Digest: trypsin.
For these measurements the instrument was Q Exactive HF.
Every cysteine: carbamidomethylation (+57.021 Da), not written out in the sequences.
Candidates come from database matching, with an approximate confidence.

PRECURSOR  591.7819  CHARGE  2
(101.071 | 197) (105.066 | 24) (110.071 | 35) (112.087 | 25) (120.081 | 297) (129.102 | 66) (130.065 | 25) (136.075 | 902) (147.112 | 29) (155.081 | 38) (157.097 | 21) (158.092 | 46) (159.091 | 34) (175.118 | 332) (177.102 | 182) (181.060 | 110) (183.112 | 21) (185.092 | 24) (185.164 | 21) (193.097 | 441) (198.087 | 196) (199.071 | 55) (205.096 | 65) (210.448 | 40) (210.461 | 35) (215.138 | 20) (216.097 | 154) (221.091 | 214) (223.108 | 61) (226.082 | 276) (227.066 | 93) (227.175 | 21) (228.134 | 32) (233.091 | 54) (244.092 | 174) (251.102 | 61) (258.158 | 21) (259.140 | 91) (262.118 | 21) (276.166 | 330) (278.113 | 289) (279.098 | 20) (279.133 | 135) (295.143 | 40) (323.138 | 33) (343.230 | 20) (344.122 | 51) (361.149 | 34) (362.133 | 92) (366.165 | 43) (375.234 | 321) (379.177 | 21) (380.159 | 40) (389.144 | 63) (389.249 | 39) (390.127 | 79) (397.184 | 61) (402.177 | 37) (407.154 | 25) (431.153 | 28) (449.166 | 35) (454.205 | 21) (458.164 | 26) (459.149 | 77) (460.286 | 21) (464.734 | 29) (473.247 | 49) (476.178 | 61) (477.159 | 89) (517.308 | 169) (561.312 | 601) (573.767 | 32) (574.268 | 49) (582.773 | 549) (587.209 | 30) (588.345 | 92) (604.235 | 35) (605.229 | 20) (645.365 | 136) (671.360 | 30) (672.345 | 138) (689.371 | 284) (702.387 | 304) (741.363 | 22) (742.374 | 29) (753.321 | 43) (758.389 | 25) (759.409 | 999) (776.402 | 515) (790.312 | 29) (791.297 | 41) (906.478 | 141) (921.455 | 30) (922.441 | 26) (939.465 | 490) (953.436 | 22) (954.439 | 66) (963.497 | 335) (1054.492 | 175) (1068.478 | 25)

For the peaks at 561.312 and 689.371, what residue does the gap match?
The difference is 128.059, which corresponds to glutamine (Q), residue mass 128.059.

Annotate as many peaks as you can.
y1 +R at 175.118 | y2 +T at 276.166 | y3 +V at 375.234 | y4 +W at 561.312 | y5 +Q at 689.371 | y6 +S at 776.402 | y7 +Y at 939.465 | y8 +D at 1054.492 | b2 +QD at 244.092 | b3 +Y at 407.154 | y1-NH3 at 158.092 | y2-H2O at 258.158 | y2-NH3 at 259.140 | y5-H2O at 671.360 | y5-NH3 at 672.345 | y6-H2O at 758.389 | y7-H2O at 921.455 | y7-NH3 at 922.441 | b2-H2O at 226.082 | b2-NH3 at 227.066 | b3-H2O at 389.144 | b3-NH3 at 390.127 | b4-H2O at 476.178 | b4-NH3 at 477.159 | b5-H2O at 604.235 | b6-H2O at 790.312 | b6-NH3 at 791.297 | a1 at 101.071 | a2 at 216.097 | prec-H2O^2 at 582.773 | int YS-CO at 223.108 | int YS-H2O at 233.091 | int YS at 251.102 | int DY at 279.098 | int SQW at 402.177 | immonium R-NH3 at 112.087 | immonium Y at 136.075 | immonium W at 159.091

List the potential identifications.
QDYSQWVTR
Confidence: very strong, 99%